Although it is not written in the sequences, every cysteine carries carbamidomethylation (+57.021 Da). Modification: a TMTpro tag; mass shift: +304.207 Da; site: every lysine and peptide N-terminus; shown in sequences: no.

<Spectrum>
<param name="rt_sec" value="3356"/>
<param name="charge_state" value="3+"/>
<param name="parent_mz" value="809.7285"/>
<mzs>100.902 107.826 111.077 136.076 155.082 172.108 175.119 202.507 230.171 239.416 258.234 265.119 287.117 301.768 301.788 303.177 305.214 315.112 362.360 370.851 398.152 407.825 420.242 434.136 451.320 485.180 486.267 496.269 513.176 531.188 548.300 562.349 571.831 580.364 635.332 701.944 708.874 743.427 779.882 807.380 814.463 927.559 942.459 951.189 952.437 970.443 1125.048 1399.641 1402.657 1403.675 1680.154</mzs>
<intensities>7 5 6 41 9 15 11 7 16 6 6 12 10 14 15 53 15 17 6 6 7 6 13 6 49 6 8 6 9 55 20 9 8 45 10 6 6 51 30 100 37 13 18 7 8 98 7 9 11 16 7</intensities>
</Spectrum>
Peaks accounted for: 451.32 -> y1, 580.36 -> y2, 743.43 -> y3, 814.46 -> y4, 420.24 -> b1, 548.30 -> b3, 635.33 -> b4, 807.38 -> b6, 970.44 -> b7, 562.35 -> y2-H2O, 952.44 -> b7-H2O, 155.08 -> int(PG), 315.11 -> int(PGC), 434.14 -> int(GCTD), 531.19 -> int(PGCTD), 136.08 -> Y immonium, 305.21 -> tag ion
Rank 1: DGASGDYPGCTDLAYEK (prob. 0.99)
Modified residues: only the fixed ones
Molecular formula: C92[13C]14H161N21[15N]4O37S
Calculated monoisotopic mass: 2426.1557 Da
Precursor error: +3.3 ppm
Matched intensity: 61%
Backbone bonds with an ion: 9 of 16
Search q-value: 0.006
Residues the ladder does not order: G2-A3, G5-D6, P8-L13

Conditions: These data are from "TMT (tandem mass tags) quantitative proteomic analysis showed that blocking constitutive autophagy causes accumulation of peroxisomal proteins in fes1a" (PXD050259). Derived from Arabidopsis thaliana. Recorded for this sample: material: seedlings; medium: MS solid medium. Proteins were subjected to digestion with trypsin. MS/MS on Q Exactive HF, fragmentation by HCD.